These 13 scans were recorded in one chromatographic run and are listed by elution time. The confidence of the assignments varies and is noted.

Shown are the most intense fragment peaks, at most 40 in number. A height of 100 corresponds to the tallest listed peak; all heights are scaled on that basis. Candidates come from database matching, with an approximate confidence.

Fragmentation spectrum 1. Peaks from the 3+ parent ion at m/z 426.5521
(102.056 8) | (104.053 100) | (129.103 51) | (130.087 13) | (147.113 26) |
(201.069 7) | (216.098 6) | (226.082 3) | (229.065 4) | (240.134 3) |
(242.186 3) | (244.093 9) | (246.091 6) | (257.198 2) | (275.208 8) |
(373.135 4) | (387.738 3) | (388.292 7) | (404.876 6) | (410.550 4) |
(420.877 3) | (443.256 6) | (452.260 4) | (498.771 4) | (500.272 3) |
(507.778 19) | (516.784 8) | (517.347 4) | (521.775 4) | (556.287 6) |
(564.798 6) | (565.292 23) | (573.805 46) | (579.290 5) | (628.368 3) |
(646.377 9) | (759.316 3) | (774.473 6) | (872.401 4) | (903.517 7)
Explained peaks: 147.113 y1 +K, 275.208 y2 +K, 388.292 y3 +L, 646.377 y5 +EE, 774.473 y6 +K, 387.738 y6²⁺, 903.517 y7 +E, 452.260 y7²⁺, 516.784 y8²⁺ +E, 573.805 y9²⁺ +N, 246.091 b2 +MN, 129.103 y1-H2O, 130.087 y1-NH3, 257.198 y2-H2O, 628.368 y5-H2O, 443.256 y7-H2O²⁺, 507.778 y8-H2O²⁺, 564.798 y9-H2O²⁺, 565.292 y9-NH3²⁺, 229.065 b2-NH3, 420.877 precursor-NH3³⁺, 216.098 internal NE-CO, 226.082 internal NE-H2O, 242.186 internal LK, 244.093 internal NE, 373.135 internal NEE, 500.272 internal KEEL, 102.056 immonium E, 104.053 immonium M
Proposed sequence: MNEEKEELKK, probability 99%
Intensity explained: 89%; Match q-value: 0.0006

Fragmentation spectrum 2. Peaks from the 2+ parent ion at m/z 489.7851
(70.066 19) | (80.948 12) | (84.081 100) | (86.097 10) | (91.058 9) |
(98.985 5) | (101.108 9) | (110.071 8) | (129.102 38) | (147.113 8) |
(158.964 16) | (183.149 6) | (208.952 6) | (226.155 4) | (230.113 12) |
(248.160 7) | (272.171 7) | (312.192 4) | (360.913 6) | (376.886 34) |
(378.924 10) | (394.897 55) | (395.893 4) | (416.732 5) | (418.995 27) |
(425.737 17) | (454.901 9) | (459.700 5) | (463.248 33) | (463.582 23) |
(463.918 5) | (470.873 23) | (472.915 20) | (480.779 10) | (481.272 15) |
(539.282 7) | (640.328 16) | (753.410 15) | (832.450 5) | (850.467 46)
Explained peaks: 147.113 y1 +K, 248.160 y2 +T, 539.282 y4 +YQ, 640.328 y5 +T, 753.410 y6 +L, 850.467 y7 +P, 425.737 y7²⁺, 226.155 b2 +KP, 832.450 b7, 416.732 b7²⁺, 129.102 y1-H2O, 101.108 a1, 480.779 precursor-H2O²⁺, 481.272 precursor-NH3²⁺, 312.192 internal PLT, 70.066 immonium P, 84.081 immonium K-NH3, 86.097 immonium L/I
Proposed sequence: KPLTYQTK, probability 99%
Intensity explained: 50%; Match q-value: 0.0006

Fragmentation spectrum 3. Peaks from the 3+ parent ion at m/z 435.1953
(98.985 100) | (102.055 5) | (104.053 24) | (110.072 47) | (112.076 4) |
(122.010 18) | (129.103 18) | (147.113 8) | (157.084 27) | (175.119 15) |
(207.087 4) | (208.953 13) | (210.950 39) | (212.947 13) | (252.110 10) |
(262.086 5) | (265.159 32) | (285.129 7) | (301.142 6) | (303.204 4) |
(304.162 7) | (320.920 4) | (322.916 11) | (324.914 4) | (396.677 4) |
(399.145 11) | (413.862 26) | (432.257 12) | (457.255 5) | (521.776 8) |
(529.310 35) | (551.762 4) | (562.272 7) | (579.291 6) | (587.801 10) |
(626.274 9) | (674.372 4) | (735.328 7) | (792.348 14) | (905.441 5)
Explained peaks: 175.119 y1 +R, 304.162 y2 +E, 432.257 y3 +K, 529.310 y4 +P, 265.159 y4²⁺, 735.328 y6 +GC[+45.9877], 792.348 y7 +G, 396.677 y7²⁺, 905.441 y8 +L, 252.110 b2 +HN, 399.145 b3 +M[+15.9949], 285.129 b5²⁺ +LG, 626.274 b6 +G, 562.272 b6-CH4SO, 413.862 precursor-CH4SO³⁺, 262.086 internal NM[+15.9949], 102.055 immonium E, 104.053 immonium M, 110.072 immonium H
Proposed sequence: HNM[+15.9949]LGGC[+45.9877]PKER, probability 90%

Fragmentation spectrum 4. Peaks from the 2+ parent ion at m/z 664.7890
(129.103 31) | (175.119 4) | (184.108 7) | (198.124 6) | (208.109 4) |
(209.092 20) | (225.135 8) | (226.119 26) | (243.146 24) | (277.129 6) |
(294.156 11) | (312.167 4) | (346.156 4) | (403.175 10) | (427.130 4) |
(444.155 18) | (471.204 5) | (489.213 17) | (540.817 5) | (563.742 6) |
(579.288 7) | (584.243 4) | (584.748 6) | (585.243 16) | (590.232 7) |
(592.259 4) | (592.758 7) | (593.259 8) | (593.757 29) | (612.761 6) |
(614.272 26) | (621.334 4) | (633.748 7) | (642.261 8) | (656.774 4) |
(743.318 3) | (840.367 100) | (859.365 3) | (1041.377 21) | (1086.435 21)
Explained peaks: no ion series assigned
Proposed sequence: unknown

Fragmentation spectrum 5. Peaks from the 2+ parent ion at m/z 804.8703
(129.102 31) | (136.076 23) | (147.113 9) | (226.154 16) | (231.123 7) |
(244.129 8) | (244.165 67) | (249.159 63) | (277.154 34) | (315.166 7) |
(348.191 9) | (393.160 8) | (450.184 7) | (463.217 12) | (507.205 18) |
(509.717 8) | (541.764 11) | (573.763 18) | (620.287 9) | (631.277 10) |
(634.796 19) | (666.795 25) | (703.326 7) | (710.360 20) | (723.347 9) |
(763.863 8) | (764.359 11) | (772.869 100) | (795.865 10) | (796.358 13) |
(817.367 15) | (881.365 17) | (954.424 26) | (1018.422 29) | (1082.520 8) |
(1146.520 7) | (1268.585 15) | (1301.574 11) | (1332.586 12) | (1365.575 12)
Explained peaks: 147.113 y1 +K, 244.165 y2 +P, 393.160 y3 +C[+45.9877], 450.184 y4 +G, 507.205 y5 +G, 620.287 y6 +L, 881.365 y8 +NM[+15.9949], 1018.422 y9 +H, 509.717 y9²⁺, 1146.520 y10 +K, 573.763 y10²⁺, 631.277 y11²⁺ +D, 1332.586 y12 +A, 666.795 y12²⁺, 277.154 b2 +YI, 348.191 b3 +A, 463.217 b4 +D, 1365.575 b12, 129.102 y1-H2O, 226.154 y2-H2O, 703.326 y7-CH4SO, 817.367 y8-CH4SO, 954.424 y9-CH4SO, 1082.520 y10-CH4SO, 541.764 y10-CH4SO²⁺, 1268.585 y12-CH4SO, 634.796 y12-CH4SO²⁺, 710.360 b6-H2O, 1301.574 b12-CH4SO, 249.159 a2, 772.869 precursor-CH4SO²⁺, 795.865 precursor-H2O²⁺, 796.358 precursor-NH3²⁺, 244.129 internal DK, 315.166 internal ADK, 136.076 immonium Y
Proposed sequence: YIADKHNM[+15.9949]LGGC[+45.9877]PK, probability 90%

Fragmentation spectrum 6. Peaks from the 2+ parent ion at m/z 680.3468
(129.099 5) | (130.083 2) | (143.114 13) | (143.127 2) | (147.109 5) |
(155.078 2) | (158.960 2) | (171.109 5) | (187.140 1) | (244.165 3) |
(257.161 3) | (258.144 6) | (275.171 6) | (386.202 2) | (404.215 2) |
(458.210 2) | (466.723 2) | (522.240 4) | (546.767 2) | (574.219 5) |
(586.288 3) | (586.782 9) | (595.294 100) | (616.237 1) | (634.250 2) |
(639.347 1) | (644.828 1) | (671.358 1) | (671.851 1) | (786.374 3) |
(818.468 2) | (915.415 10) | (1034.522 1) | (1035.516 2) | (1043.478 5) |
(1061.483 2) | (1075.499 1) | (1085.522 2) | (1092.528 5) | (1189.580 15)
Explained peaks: 275.171 y2 +QK, 404.215 y3 +E, 1035.516 y9, 1092.528 y10 +G, 546.767 y10²⁺, 1189.580 y11 +P, 595.294 y11²⁺, 644.828 y12²⁺ +V, 1085.522 b11, 257.161 y2-H2O, 258.144 y2-NH3, 386.202 y3-H2O, 1075.499 y10-NH3, 586.288 y11-H2O²⁺, 586.782 y11-NH3²⁺, 574.219 internal PGGGC[+45.9877]R
Proposed sequence: AVPGGGC[+45.9877]RVIEQK, probability 90%

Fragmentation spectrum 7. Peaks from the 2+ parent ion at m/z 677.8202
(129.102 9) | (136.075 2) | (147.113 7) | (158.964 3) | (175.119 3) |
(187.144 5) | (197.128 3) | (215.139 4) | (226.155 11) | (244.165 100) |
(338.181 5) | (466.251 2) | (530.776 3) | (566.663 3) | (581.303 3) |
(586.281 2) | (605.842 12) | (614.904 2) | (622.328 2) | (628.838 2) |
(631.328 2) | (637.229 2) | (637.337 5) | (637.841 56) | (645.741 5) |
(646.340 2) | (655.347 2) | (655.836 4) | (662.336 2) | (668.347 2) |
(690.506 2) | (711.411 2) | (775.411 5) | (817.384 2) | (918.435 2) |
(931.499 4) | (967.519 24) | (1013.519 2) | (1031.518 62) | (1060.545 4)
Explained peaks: no ion series assigned
Proposed sequence: no confident match

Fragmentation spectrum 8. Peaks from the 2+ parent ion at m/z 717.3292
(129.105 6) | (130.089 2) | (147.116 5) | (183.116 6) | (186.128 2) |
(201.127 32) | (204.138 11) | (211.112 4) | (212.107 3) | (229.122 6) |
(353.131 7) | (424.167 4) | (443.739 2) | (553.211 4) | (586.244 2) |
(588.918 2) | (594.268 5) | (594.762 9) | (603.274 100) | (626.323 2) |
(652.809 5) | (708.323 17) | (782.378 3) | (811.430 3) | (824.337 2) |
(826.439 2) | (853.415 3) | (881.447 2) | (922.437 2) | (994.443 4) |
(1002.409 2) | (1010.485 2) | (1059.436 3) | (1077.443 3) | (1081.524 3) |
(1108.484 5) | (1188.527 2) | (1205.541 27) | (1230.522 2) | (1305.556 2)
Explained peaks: 353.131 y3 +C[+45.9877]GK, 424.167 y4 +A, 553.211 y5 +E, 824.337 y7 +RD, 994.443 y9 +GL, 1108.484 y10 +N, 1205.541 y11 +P, 603.274 y11²⁺, 652.809 y12²⁺ +V, 881.447 b8, 1010.485 b9 +E, 1081.524 b10 +A, 1230.522 b11 +C[+45.9877], 594.268 y11-H2O²⁺, 594.762 y11-NH3²⁺, 708.323 precursor-H2O²⁺
Proposed sequence: EVPNGLRDEAC[+45.9877]GK, probability 90%

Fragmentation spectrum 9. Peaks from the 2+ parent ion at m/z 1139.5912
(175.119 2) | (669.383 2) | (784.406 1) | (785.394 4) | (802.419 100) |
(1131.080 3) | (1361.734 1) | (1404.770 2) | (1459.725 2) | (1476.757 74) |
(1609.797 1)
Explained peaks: 175.119 y1 +R, 802.419 y7, 1609.797 y15, 669.383 b5, 1361.734 b12, 1476.757 b13 +D, 785.394 y7-NH3, 1459.725 b13-NH3, 1131.080 precursor-NH3²⁺
Proposed sequence: YLHVRPQPLAGEDPPAYQAR, probability 60%

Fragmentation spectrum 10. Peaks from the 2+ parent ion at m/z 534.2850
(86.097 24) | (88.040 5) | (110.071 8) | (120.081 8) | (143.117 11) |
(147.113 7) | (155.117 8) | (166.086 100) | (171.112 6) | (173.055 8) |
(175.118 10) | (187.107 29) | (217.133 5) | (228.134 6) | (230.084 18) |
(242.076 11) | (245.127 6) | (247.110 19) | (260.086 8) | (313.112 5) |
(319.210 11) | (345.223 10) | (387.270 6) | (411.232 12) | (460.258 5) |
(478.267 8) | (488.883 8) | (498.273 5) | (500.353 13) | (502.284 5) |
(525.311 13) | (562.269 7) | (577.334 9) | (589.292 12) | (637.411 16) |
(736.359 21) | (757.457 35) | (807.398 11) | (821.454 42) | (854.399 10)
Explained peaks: 147.113 y1 +K, 478.267 y4 +AM(+15.99)I, 577.334 y5 +V, 821.454 y7 +PF, 411.232 y7²⁺, 247.110 b2 +VM(+15.99), 460.258 y4-H2O, 757.457 y7-CH4SO, 502.284 precursor-CH4SO²⁺, 562.269 internal PFVAM(+15.99), 86.097 immonium L/I, 120.081 immonium F
Proposed sequence: VM(+15.99)PFVAM(+15.99)IK, probability 99%
Intensity explained: 32%; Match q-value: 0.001

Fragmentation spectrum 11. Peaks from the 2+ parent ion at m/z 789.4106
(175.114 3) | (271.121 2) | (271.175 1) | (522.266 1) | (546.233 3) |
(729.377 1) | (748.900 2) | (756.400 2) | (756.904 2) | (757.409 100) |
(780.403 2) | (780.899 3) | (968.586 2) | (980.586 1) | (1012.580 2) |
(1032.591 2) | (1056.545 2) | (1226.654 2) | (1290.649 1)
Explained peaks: 522.266 y4, 1032.591 y9, 1290.649 y11 +EE, 546.233 b4, 1056.545 b9, 271.175 y2-NH3, 968.586 y9-CH4SO, 271.121 b2-NH3, 757.409 precursor-CH4SO²⁺, 780.403 precursor-H2O²⁺, 780.899 precursor-NH3²⁺
Proposed sequence: MREEGLQLVSM(+15.99)IR, probability 90%
Intensity explained: 89%; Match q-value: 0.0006

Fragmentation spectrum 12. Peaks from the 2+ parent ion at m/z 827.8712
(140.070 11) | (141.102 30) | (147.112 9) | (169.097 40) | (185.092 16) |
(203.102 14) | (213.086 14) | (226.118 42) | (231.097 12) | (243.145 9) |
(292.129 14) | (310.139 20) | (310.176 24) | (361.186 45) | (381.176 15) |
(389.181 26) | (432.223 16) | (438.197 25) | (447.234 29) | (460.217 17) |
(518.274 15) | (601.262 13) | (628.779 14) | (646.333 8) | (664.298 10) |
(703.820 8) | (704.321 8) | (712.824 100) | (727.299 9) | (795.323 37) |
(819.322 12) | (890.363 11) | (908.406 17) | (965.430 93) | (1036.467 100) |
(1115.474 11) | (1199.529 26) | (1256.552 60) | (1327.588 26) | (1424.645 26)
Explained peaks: 147.112 y1 +K, 310.176 y2 +Y, 447.234 y3 +H, 518.274 y4 +A, 646.333 y5 +Q, 795.323 y6 +C[+45.9877], 908.406 y7 +L, 965.430 y8 +G, 1036.467 y9 +A, 1199.529 y10 +Y, 1256.552 y11 +G, 628.779 y11²⁺, 1327.588 y12 +A, 664.298 y12²⁺, 1424.645 y13 +P, 712.824 y13²⁺, 231.097 b2 +ET, 213.086 b2-H2O, 310.139 b3-H2O, 381.176 b4-H2O, 438.197 b5-H2O, 601.262 b6-H2O, 203.102 a2, 141.102 internal PA-CO, 169.097 internal PA, 226.118 internal PAG, 292.129 internal AGY, 389.181 internal PAGY, 460.217 internal PAGYA
Proposed sequence: ETPAGYAGLC[+45.9877]QAHYK, probability 90%

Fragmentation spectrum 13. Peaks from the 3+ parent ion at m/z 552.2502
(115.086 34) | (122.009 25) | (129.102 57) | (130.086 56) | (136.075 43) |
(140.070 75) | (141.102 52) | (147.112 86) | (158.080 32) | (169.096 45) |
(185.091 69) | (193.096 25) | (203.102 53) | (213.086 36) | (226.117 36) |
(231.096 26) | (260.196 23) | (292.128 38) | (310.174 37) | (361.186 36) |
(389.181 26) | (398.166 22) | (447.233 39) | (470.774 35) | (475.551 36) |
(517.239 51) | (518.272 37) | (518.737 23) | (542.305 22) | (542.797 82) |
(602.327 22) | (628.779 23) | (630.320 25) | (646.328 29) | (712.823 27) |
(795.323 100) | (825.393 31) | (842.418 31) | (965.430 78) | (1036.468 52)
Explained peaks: 147.112 y1 +K, 310.174 y2 +Y, 447.233 y3 +H, 518.272 y4 +A, 646.328 y5 +Q, 795.323 y6 +C[+45.9877], 398.166 y6²⁺, 965.430 y8 +GL, 1036.468 y9 +A, 518.737 y9²⁺, 628.779 y11²⁺ +GY, 712.823 y13²⁺ +PA, 475.551 y13³⁺, 231.096 b2 +ET, 129.102 y1-H2O, 130.086 y1-NH3, 213.086 b2-H2O, 203.102 a2, 141.102 internal PA-CO, 169.096 internal PA, 226.117 internal PAG, 292.128 internal AGY, 389.181 internal PAGY, 517.239 internal PAGYAG, 136.075 immonium Y
Proposed sequence: ETPAGYAGLC[+45.9877]QAHYK, probability 90%

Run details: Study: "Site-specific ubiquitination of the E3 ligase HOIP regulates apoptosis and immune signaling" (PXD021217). Sample organism: Homo sapiens. Proteins were digested with trypsin. Instrument: Q Exactive, HCD.